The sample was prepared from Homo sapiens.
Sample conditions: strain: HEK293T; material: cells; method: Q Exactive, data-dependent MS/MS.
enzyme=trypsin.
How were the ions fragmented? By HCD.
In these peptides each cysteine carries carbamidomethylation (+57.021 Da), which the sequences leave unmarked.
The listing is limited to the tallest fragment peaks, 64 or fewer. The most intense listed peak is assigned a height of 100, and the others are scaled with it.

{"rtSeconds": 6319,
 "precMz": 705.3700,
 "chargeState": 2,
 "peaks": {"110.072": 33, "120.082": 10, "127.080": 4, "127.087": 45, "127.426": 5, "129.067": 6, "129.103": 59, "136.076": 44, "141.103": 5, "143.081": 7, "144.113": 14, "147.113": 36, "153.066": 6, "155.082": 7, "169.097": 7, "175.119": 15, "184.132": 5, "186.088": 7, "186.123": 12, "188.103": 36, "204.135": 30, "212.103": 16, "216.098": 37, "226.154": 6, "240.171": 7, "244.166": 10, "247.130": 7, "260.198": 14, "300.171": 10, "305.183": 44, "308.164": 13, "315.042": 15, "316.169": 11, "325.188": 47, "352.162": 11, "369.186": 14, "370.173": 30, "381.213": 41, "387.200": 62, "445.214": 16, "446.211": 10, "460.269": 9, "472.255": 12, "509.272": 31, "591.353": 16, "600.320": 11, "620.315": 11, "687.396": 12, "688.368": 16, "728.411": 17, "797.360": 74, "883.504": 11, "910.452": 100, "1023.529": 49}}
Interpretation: [Carbamyl]-NTKIICQGFTGK
Probability: 75%
Alternatives: NTK[Carbamyl]IICQGFTGK [15%]
The peaks do not settle the modification site.
Neutral mass: 1408.725 Da
Peaks accounted for, taking the likeliest candidate: 120.082 imm(F), 129.103 y1-H2O, 147.113 y1, 186.088 internal QG, 186.123 y2-H2O, 204.135 y2, 305.183 y3, 369.186 b3-H2O, 370.173 b3-NH3, 387.200 b3, 509.272 y5, 797.360 y7, 910.452 y8, 1023.529 y9